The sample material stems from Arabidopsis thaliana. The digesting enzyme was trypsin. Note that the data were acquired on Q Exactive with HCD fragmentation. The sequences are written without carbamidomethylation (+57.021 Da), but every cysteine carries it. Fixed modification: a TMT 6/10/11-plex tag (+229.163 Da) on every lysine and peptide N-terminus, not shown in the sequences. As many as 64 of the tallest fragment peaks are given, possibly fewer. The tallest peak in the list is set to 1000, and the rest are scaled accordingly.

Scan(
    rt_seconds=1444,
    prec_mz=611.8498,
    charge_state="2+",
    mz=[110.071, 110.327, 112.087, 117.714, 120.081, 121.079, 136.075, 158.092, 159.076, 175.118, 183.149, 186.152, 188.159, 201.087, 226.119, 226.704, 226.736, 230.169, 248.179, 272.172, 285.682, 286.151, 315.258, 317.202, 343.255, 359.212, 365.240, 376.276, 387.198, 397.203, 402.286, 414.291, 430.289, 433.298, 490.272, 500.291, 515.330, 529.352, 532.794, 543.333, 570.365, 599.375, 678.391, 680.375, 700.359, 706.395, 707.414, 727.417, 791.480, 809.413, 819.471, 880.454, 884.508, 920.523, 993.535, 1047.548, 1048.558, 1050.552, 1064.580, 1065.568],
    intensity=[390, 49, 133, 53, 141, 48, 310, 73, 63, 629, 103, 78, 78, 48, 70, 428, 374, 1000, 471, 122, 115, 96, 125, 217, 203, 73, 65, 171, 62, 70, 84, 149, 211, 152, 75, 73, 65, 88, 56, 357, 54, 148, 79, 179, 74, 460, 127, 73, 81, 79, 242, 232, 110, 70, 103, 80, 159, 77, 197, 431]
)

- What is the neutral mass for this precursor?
  A neutral mass of 1221.685 Da follows from (m/z − 1.00728) × 2.

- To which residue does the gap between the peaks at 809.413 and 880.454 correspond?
  Between the peaks lies a gap of 71.041, matching alanine (A), for which the residue mass is 71.037.

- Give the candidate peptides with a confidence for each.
  LAEYLTQR, very strong, 99%

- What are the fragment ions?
  175.118 y1, 680.375 y5, 809.413 y6, 880.454 y7, 343.255 b1, 414.291 b2, 543.333 b3, 706.395 b4, 819.471 b5, 920.523 b6, 158.092 y1-NH3, 286.151 y2-NH3, 387.198 y3-NH3, 500.291 y4-NH3, 315.258 a1, 515.330 a3, 678.391 a4, 791.480 a5, 112.087 immonium R-NH3, 136.075 immonium Y, 230.169 intact tag

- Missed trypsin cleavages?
  None were missed.

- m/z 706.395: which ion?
  The m/z 706.395 peak is b4, meaning the first 4 residues (LAEY), charge 1+.

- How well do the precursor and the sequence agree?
  The mass error is -5.7 ppm, as the calculated m/z is 611.8533.

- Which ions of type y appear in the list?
  y1, y5, y6 and y7.